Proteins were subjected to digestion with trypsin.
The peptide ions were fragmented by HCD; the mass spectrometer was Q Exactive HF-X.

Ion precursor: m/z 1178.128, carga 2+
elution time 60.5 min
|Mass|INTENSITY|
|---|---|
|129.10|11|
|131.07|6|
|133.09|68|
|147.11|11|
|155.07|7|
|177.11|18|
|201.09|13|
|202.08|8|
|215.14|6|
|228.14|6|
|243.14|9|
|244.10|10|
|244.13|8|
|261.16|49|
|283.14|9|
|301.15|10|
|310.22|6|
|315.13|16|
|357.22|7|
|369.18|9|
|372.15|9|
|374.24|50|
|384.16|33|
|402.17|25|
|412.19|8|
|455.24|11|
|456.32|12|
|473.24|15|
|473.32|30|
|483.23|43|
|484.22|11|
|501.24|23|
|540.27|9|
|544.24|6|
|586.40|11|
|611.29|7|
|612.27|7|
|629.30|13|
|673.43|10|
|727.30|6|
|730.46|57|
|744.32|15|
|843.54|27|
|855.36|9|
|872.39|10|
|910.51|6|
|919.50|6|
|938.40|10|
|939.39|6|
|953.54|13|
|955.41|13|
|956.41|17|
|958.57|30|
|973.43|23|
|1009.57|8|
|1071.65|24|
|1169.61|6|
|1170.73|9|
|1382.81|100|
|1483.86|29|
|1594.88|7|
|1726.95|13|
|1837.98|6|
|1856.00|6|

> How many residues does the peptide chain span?
The peptide is 22 residues long.

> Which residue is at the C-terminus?
K, that is, lysine.

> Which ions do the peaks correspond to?
- y1, 147.11
- y2, 261.16
- y3, 374.24
- y4, 473.32
- y5, 586.40
- y6, 673.43
- y7, 730.46
- y8, 843.54
- y9, 958.57
- y10, 1071.65
- y11, 1170.73
- y13, 1382.81
- y14, 1483.86
- y16, 1726.95
- b2, 201.09
- b3, 315.13
- b4, 402.17
- b5, 501.24
- b6, 629.30
- b7, 744.32
- b8, 872.39
- b9, 973.43
- y1-18, 129.10
- y2-17, 244.13
- y3-17, 357.22
- y15-17, 1594.88
- y17-17, 1837.98
- y17-17^2+, 919.50
- b4-18, 384.16
- b5-18, 483.23
- b6-18, 611.29
- b6-17, 612.27
- b7-17, 727.30
- b8-17, 855.36
- b9-17, 956.41
- a5, 473.24
- parent-17^2+, 1169.61
- int. NS, 202.08
- int. VQ, 228.14
- int. EN, 244.10
- int. NSV-18, 283.14
- int. NSV, 301.15
- int. PDVLD, 540.27

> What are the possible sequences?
{"AENSVQDQTPDVLDIGSLVINK": "99%"}

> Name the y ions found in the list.
y1, y2, y3, y4, y5, y6, y7, y8, y9, y10, y11, y13, y14 and y16.

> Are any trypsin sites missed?
The peptide contains none.

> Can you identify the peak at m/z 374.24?
Ion y3 is the peak at m/z 374.24: the last 3 residues (INK), charge 1+.

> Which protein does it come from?
DNA-binding response regulator, OmpR family (C122C_0779, A0A9Q3SZC8, Leuconostoc gasicomitatum), residues 119 to 140.